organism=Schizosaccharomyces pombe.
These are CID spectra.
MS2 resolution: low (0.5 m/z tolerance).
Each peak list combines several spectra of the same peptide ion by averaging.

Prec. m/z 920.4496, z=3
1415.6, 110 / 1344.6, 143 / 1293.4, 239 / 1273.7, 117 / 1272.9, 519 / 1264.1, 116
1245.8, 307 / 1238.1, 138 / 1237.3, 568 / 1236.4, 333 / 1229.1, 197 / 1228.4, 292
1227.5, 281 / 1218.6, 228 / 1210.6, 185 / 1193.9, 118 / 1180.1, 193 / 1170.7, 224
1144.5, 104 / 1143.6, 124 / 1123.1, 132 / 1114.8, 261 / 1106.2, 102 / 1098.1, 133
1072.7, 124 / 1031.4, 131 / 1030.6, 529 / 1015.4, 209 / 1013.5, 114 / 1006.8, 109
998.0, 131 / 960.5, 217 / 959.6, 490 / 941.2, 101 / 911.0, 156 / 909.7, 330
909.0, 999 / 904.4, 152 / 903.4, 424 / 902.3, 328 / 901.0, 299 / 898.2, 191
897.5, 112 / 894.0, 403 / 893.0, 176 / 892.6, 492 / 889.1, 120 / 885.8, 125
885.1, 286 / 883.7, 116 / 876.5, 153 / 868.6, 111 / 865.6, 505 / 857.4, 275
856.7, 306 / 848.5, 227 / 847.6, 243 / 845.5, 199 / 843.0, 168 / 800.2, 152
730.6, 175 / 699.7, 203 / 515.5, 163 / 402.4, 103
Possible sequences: {"NTASNNYSVDHIVSNLANDNTLLNR": "99%"}
Mods: none | Monoisotopic mass: 2758.3270 Da | Intensity explained: 44% | Bonds covered: 16 of 24 | Protein: Mitochondrial 15S rRNA processing factor ppr3 (ppr3, O42955) | Location: 143-167 | Stretches of unproven order: N1-T2, N5-Y7, S8-D10, H11-V13, S14-N15
Explained peaks:
1415.6, 110 b13 / 1344.6, 143 y12 / 1293.4, 239 b24(2+) / 1273.7, 117 unknown / 1272.9, 519 y23(2+) / 1264.1, 116 unknown
1245.8, 307 unknown / 1238.1, 138 unknown / 1237.3, 568 y22(2+) / 1236.4, 333 b23(2+) / 1229.1, 197 unknown / 1228.4, 292 unknown
1227.5, 281 unknown / 1218.6, 228 unknown / 1210.6, 185 unknown / 1193.9, 118 y21(2+) / 1180.1, 193 unknown / 1170.7, 224 b22-H2O(2+)
1144.5, 104 y10 M+1 / 1143.6, 124 y10 / 1123.1, 132 b21(2+) / 1114.8, 261 unknown / 1106.2, 102 unknown / 1098.1, 133 unknown
1072.7, 124 b20(2+) / 1031.4, 131 y9 M+1 / 1030.6, 529 y9 / 1015.4, 209 b19(2+) / 1013.5, 114 y9-NH3 / 1006.8, 109 unknown
998.0, 131 y18(2+) / 960.5, 217 y8 M+1 / 959.6, 490 y8 / 941.2, 101 unknown / 911.0, 156 unknown / 909.7, 330 unknown
909.0, 999 unknown / 904.4, 152 unknown / 903.4, 424 unknown / 902.3, 328 unknown / 901.0, 299 b17(2+) / 898.2, 191 unknown
897.5, 112 unknown / 894.0, 403 unknown / 893.0, 176 unknown / 892.6, 492 unknown / 889.1, 120 unknown / 885.8, 125 unknown
885.1, 286 unknown / 883.7, 116 unknown / 876.5, 153 unknown / 868.6, 111 unknown / 865.6, 505 b16(2+) / 857.4, 275 unknown
856.7, 306 b16-H2O(2+) / 848.5, 227 unknown / 847.6, 243 y15(2+) / 845.5, 199 y7 / 843.0, 168 unknown / 800.2, 152 unknown
730.6, 175 y6 / 699.7, 203 unknown / 515.5, 163 y4 / 402.4, 103 y3